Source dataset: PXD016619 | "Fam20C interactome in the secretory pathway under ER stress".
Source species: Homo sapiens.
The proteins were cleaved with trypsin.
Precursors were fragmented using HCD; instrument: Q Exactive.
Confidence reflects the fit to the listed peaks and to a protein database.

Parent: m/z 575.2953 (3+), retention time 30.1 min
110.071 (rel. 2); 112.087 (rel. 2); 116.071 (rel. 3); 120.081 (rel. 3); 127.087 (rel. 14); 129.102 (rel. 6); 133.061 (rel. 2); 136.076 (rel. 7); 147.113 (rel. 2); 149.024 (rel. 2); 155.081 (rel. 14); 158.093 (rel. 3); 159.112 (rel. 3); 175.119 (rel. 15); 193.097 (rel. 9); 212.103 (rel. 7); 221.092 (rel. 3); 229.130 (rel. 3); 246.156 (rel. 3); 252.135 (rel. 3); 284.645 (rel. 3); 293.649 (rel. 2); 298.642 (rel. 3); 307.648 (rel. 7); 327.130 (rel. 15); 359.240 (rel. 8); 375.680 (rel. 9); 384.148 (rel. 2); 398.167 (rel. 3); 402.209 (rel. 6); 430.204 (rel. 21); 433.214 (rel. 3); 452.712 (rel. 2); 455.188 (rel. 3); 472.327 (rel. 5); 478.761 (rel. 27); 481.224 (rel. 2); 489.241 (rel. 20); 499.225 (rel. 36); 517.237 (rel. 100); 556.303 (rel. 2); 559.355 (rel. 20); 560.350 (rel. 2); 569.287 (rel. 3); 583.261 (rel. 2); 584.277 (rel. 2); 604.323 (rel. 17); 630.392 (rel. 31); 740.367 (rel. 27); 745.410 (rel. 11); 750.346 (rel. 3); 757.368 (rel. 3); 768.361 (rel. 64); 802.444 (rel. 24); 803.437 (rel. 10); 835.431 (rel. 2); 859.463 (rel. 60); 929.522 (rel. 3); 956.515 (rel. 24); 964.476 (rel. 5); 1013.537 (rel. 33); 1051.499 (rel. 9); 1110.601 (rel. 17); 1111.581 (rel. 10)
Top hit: [Carbamidomethyl]-RSESPPGPGGDASLLAR
ID confidence: moderate, 75%
Other candidates: anything else, very weak, 25%
Neutral mass: 1722.864 Da
Peak assignments:
112.087 Imm-R-NH3
127.087 internal-PG-CO
155.081 internal-PG
158.093 y1-NH3
175.119 y1
212.103 internal-GPG
229.130 y2-NH3
246.156 y2
252.135 internal-PPG
298.642 b5-H2O^2
307.648 b5^2
327.130 internal-PGGD
359.240 y3
375.680 b7-H2O^2
398.167 internal-PGGDA
402.209 a3
430.204 b3
433.214 b8^2
452.712 b9-H2O^2
472.327 y4
478.761 y10^2
481.224 b10-H2O^2
489.241 a4
499.225 b4-H2O
517.237 b4
559.355 y5
569.287 precursor-H2O^3
583.261 b12^2
604.323 y13^2
630.392 y6
740.367 a7
750.346 b7-H2O
768.361 b7
802.444 y8
859.463 y9
956.515 y10
1013.537 y11